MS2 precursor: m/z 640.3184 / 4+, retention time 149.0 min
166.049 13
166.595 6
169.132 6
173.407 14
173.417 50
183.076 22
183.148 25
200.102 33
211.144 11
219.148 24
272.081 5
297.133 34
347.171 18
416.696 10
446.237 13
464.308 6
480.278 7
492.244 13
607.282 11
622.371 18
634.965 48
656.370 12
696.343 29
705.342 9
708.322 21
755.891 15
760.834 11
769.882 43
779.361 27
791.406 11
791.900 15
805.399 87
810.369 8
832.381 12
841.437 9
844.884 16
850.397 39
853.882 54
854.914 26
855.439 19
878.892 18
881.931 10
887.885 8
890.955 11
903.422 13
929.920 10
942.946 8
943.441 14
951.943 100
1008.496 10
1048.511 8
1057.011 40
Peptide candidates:
1) AQFVPLPVSVSVEFAVAATDC(+58.01)IAK, carrying a calcium ion in place of two protons (+37.947 Da) at an undetermined site: 90%
Source protein: Alpha-2-HS-glycoprotein (AHSG, P12763) | Location: 188-211 | Species: Bos taurus
Peak annotations: 183.08 (b(2)-NH3), 183.15 (int(PL-CO)), 200.10 (b(2)), 211.14 (int(PL)), 347.17 (b(3)), 416.70 (y(8)-H2O++), 446.24 (b(4)), 492.24 (y(4)), 607.28 (y(5)), 656.37 (b(6)), 708.32 (y(6)), 760.83 (y(14)++), 779.36 (y(7)), 810.37 (y(15)++), 832.38 (y(8)-H2O), 844.88 (y(16)-H2O++), 850.40 (y(8)), 853.88 (y(16)++), 903.42 (y(17)++), 942.95 (y(18)-H2O++), 943.44 (y(18)-NH3++), 951.94 (y(18)++), 1008.50 (y(19)++), 1048.51 (y(20)-NH3++), 1057.01 (y(20)++)

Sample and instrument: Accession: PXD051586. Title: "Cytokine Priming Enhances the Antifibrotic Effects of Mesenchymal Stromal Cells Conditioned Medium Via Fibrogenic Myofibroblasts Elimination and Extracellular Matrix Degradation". Origin (species): Homo sapiens. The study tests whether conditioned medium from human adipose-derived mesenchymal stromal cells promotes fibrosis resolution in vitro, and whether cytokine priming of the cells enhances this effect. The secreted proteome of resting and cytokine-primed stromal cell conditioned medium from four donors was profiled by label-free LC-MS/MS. Recorded for this sample: strain: adipose-derived mesenchymal stromal cells; material: conditioned medium; treatment: none (resting); extract: proteins retained on 3 kDa filter. Proteins were subjected to digestion with trypsin. Instrument for these spectra: Orbitrap Fusion.